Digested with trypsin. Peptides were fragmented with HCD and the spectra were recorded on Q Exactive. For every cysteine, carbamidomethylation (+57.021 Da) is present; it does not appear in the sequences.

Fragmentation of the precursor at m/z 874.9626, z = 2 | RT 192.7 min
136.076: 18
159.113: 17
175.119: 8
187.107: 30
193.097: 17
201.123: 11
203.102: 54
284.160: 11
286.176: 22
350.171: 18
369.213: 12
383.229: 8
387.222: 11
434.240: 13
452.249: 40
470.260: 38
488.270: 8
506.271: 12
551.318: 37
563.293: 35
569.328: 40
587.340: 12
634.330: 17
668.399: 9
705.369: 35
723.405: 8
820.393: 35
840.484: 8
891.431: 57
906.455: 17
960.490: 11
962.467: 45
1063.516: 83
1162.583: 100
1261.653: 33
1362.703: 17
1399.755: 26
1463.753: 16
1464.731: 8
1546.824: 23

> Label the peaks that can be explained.
203.10 -> y2 | 350.17 -> y3 | 506.27 -> y4 | 563.29 -> y5 | 634.33 -> y6 | 705.37 -> y7 | 820.39 -> y8 | 891.43 -> y9 | 962.47 -> y10 | 1063.52 -> y11 | 1162.58 -> y12 | 1261.65 -> y13 | 1362.70 -> y14 | 1463.75 -> y15 | 187.11 -> b2 | 286.18 -> b3 | 387.22 -> b4 | 488.27 -> b5 | 587.34 -> b6 | 1399.76 -> b15 | 1546.82 -> b16 | 369.21 -> b4-H2O | 470.26 -> b5-H2O | 569.33 -> b6-H2O | 668.40 -> b7-H2O | 840.48 -> b9-H2O | 159.11 -> a2 | 201.12 -> internal VT

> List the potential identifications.
SVVTTVVTAADAAGRFPS
Estimated probability: 0.99

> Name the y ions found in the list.
y2, y3, y4, y5, y6, y7, y8, y9, y10, y11, y12, y13, y14 and y15.

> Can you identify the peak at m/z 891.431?
m/z 891.431: y9, the last 9 residues (ADAAGRFPS), charge 1+.

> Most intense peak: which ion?
Ion: y12. m/z: 1162.583. Corresponds to the last 12 residues (VTAADAAGRFPS), charge 1+.

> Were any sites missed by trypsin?
1, C-terminal to R15.